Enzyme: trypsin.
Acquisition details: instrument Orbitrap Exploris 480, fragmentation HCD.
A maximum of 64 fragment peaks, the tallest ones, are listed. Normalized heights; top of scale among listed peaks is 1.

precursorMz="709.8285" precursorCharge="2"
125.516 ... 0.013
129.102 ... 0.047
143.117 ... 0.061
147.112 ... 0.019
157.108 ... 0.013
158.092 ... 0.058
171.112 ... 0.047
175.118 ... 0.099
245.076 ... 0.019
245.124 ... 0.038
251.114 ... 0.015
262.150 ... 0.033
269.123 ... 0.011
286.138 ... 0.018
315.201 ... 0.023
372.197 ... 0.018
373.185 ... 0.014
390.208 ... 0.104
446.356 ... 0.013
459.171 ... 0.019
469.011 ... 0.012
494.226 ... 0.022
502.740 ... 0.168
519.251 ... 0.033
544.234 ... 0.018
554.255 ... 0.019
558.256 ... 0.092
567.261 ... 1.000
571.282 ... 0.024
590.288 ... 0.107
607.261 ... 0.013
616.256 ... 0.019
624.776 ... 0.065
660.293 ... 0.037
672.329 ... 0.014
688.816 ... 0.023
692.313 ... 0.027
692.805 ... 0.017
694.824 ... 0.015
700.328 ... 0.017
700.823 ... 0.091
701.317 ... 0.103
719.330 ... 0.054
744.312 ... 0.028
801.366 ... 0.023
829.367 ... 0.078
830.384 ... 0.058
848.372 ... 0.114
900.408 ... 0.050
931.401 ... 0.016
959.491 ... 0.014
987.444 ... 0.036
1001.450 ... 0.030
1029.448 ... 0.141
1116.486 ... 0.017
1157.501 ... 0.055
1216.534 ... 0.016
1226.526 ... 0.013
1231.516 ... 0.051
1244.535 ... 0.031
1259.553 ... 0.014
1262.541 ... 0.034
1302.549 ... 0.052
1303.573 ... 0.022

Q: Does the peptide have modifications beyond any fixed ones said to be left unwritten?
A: No.

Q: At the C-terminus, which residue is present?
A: R (arginine).

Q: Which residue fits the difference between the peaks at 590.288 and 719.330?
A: Peak-to-peak difference 129.042; matches glutamate (E), residue mass 129.043.

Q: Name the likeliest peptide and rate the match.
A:
1) VADEREEAEQSR [almost certain]

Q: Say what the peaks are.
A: {"143.117": "a2", "157.108": "y1-H2O", "158.092": "y1-NH3", "171.112": "b2", "175.118": "y1", "245.076": "internal DE", "245.124": "y2-NH3", "262.150": "y2", "286.138": "b3", "372.197": "y3-H2O", "373.185": "y3-NH3", "390.208": "y3", "459.171": "internal EEAE", "494.226": "y8-NH3^2+", "502.740": "y8^2+", "519.251": "y4", "544.234": "internal EREE", "554.255": "b5-NH3", "558.256": "y9-H2O^2+", "567.261": "y9^2+", "571.282": "b5", "590.288": "y5", "616.256": "y10-NH3^2+", "624.776": "y10^2+", "660.293": "y11^2+", "672.329": "a6", "700.328": "b6", "700.823": "precursor-H2O^2+", "701.317": "precursor-NH3^2+", "719.330": "y6", "829.367": "b7", "848.372": "y7", "900.408": "b8", "987.444": "y8-NH3", "1001.450": "a9", "1029.448": "b9", "1116.486": "y9-NH3", "1157.501": "b10", "1216.534": "a11", "1226.526": "b11-H2O", "1231.516": "y10-NH3", "1244.535": "b11", "1302.549": "y11-NH3"}

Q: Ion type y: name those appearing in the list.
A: y1, y2, y3, y4, y5, y6, y7, y8, y9, y10 and y11.

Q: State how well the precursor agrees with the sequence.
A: Using the theoretical m/z of 709.8290, one obtains an error of -0.6 ppm.

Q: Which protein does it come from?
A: RRM domain-containing protein (AXG93_4129s1020, A0A176VFI4), residues 894 to 905; the same sequence is also encoded elsewhere (other genes: 1).

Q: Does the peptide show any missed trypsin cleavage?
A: Missed cleavage count: 1; located after R5.